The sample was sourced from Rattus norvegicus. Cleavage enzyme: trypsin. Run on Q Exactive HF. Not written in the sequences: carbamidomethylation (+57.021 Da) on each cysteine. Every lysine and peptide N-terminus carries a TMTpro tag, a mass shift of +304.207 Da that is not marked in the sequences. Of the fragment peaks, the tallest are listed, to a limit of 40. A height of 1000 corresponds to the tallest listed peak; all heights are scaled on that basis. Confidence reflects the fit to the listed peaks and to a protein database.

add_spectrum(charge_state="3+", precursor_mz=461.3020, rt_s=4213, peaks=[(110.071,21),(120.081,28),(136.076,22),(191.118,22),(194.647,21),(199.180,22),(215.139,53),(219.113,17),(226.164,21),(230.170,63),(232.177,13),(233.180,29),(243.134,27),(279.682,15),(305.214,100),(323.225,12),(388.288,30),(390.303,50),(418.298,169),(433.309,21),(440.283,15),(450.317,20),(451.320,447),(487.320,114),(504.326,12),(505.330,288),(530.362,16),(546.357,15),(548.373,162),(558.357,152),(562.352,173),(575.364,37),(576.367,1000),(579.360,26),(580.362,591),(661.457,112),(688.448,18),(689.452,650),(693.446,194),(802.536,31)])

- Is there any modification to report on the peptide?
  Nope.

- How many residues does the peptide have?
  7 amino acid residues.

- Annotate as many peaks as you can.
  451.320 → y1
226.164 → y1(2+)
580.362 → y2
693.446 → y3
418.298 → b1
505.330 → b2
576.367 → b3
689.452 → b4
802.536 → b5
433.309 → y1-18
562.352 → y2-18
487.320 → b2-18
558.357 → b3-18
390.303 → a1
548.373 → a3
661.457 → a4
215.139 → int(IE-28)
243.134 → int(IE)
305.214 → whole tag

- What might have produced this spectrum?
    ISAIIEK, firm

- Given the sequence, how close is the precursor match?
  Error in ppm: +0.3 (calculated m/z 461.3019).

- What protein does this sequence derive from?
  Protein Red (Ik, Q66HG8), residues 535 to 541; number of other genes with the same peptide: 2.

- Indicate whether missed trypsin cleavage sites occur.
  None.

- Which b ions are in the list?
  b1, b2, b3, b4 and b5.